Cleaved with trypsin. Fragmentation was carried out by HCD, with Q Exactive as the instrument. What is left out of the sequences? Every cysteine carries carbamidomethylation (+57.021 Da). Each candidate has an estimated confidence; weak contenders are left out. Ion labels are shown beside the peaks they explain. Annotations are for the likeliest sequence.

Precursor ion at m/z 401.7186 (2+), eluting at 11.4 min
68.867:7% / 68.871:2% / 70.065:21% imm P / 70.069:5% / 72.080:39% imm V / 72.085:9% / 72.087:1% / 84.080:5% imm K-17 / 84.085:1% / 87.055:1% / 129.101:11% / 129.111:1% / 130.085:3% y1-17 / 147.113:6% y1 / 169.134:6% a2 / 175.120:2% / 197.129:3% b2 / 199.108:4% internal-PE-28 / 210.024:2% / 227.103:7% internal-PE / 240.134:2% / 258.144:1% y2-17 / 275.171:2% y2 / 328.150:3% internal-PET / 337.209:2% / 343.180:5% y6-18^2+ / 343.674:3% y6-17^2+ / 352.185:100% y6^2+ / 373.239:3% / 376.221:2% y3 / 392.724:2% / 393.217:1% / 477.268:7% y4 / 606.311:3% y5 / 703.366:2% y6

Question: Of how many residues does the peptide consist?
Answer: The peptide has 7 residues.

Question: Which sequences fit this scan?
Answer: VPETTQK (0.99)

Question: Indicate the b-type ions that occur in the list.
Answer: b2.

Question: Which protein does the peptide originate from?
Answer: GTP:AMP phosphotransferase AK3, mitochondrial (Ak3, Q9WTP7), residues 216 to 222.